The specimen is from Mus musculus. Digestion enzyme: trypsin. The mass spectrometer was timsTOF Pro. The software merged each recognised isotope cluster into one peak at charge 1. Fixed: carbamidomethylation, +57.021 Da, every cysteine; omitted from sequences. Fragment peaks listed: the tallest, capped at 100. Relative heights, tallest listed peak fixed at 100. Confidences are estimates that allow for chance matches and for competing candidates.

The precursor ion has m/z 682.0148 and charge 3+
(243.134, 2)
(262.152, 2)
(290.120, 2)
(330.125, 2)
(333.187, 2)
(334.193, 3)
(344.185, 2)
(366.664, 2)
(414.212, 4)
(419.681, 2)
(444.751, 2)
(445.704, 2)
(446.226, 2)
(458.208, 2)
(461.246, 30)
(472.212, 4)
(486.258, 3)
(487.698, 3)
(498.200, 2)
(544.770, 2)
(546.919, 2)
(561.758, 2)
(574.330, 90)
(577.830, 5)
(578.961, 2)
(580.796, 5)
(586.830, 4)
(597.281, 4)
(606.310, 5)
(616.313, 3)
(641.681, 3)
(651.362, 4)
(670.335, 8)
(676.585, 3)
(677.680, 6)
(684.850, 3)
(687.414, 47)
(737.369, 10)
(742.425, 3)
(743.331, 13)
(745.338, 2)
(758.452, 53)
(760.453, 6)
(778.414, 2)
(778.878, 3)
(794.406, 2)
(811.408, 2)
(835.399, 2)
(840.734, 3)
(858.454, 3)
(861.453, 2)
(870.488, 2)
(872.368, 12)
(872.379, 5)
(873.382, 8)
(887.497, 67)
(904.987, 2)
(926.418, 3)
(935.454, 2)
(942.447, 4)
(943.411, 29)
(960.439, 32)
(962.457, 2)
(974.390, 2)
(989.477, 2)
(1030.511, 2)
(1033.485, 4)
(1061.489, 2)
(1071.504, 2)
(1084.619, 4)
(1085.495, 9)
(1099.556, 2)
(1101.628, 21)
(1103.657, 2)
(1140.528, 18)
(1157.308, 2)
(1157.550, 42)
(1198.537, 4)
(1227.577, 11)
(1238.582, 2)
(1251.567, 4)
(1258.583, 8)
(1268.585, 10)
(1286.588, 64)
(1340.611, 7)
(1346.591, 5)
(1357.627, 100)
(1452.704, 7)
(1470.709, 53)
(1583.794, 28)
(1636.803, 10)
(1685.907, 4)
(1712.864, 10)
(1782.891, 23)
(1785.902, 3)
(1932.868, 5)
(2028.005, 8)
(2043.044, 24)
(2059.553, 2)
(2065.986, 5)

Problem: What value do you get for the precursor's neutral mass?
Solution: (m/z − 1.00728) × 3 = 2043.023 Da.

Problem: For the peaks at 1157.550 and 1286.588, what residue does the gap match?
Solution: Spacing 129.038 -> glutamate (E), residue mass 129.043.

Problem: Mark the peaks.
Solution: {"y2": 262.152, "y3": 333.187, "y4": 461.246, "y5": 574.330, "y6": 687.414, "y7": 758.452, "y8": 887.497, "y9": 1101.628, "y10(2+)": 586.830, "y11(2+)": 651.362, "b3": 414.212, "b6": 743.331, "b7": 872.379, "b8": 943.411, "b8(2+)": 472.212, "b9": 1157.550, "b10": 1286.588, "b11": 1357.627, "b12": 1470.709, "b13": 1583.794, "b15": 1782.891, "b16(2+)": 935.454, "y9-NH3": 1084.619, "y10-H2O(2+)": 577.830, "b9-NH3": 1140.528, "b10-H2O": 1268.585, "b11-NH3": 1340.611, "b12-H2O": 1452.704, "int(K(+86.04)E)": 344.185, "int(AK(+86.04)EA)": 486.258}

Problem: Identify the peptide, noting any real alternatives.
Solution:
1. ERQEAEEAK(+86.04)EALLQASR (strong, 90%)

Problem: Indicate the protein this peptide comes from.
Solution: Moesin (Msn, P26041), residues 392 to 408.